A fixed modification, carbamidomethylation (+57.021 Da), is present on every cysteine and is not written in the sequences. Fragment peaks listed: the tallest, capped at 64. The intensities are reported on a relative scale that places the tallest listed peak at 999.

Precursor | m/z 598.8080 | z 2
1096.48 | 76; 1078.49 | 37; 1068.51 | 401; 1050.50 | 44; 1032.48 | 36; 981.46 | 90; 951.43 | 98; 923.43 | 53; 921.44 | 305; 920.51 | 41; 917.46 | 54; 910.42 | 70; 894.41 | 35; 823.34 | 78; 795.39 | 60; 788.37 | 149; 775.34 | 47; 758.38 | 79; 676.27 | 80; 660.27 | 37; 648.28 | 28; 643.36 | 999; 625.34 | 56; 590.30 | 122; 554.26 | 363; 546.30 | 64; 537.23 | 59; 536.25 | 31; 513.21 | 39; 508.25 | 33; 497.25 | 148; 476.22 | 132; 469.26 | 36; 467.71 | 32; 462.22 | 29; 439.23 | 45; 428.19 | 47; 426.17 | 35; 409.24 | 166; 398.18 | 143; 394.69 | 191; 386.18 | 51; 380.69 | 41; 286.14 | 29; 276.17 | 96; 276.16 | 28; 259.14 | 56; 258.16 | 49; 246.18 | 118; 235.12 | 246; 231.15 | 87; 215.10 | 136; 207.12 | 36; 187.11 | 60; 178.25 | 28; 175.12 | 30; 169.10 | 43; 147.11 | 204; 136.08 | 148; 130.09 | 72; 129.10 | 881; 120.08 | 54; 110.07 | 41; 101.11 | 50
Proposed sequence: KFYDPHYVK (prob. 99%)
PTMs: none; Bonds covered: 8 of 8; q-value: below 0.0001
Fragment ions: 643.36 y5 | 129.10 y1-H2O | 1068.51 y8 | 554.26 b4 | 921.44 y7 | 235.12 int PH | 147.11 y1 | 394.69 b6 2+ | 409.24 y3 | 788.37 b6 | 497.25 int PHYV | 136.08 Imm-Y | 398.18 int PHY | 476.22 b7 2+ | 590.30 prec-NH3 2+ | 246.18 y2 | 951.43 b7 | 276.17 b2 | 758.38 y6 | 130.09 y1-NH3 | 546.30 y4 | 537.23 b4-NH3 | 259.14 b2-NH3 | 120.08 Imm-F | 386.18 b6-NH3 2+ | 101.11 a1 | 258.16 b2-H2O | 439.23 b3 | 1050.50 b8 | 110.07 Imm-H | 513.21 int YDPH | 1032.48 b8-H2O | 207.12 int PH-CO | 426.17 int FYD | 467.71 b7-NH3 2+ | 536.25 b4-H2O
Apparently also in the isolation window: VDADTM(ox)SAIEK/2 at m/z 598.28, with 215.10 b2 | 276.16 y2 | 286.14 b3 | 795.39 y7 | 910.42 y8 | 981.46 y9 | 1096.48 y10

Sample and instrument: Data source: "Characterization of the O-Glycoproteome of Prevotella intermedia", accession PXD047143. In terms of species, the sample is from Prevotella intermedia ATCC 25611 = DSM 20706. Experimental condition: strain: ATCC 25611. Peptides were generated by digestion with trypsin. Source instrument: Orbitrap Fusion Lumos.